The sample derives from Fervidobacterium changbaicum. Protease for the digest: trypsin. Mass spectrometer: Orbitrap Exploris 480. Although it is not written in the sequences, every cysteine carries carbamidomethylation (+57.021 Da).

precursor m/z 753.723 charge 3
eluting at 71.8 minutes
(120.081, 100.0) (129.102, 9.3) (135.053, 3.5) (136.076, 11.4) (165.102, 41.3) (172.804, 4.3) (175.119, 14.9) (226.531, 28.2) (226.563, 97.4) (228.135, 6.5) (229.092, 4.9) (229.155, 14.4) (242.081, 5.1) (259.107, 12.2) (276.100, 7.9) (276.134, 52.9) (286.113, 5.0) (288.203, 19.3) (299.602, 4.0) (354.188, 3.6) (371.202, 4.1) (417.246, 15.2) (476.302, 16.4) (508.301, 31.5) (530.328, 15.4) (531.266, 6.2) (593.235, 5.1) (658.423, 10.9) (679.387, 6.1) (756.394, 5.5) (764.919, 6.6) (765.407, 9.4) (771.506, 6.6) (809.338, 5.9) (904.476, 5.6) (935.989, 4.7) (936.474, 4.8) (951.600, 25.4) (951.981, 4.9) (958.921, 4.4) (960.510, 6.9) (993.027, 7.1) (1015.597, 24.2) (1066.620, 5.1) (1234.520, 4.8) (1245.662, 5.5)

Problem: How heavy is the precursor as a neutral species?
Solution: 2258.147 Da [(m/z − 1.00728) × 3].

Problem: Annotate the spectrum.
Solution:
175.119  y1 +R
288.203  y2 +L
417.246  y3 +E
530.328  y4 +I
658.423  y5 +K
771.506  y6 +I
1015.597  y8 +PM[Oxidation]
508.301  y8++
679.387  y11++ +LND
764.919  y13++ +GN
276.134  b2 +FQ
951.600  y8-CH4SO
476.302  y8-CH4SO++
1066.620  y9-CH4SO
756.394  y13-NH3++
259.107  b2-NH3
371.202  b3-H2O
228.135  int. LN
229.092  int. NN
286.113  int. NNG
120.081  Imm-F

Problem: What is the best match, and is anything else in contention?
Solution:
1) FQLNNNGNLNDPM[Oxidation]IKIELR (almost certain)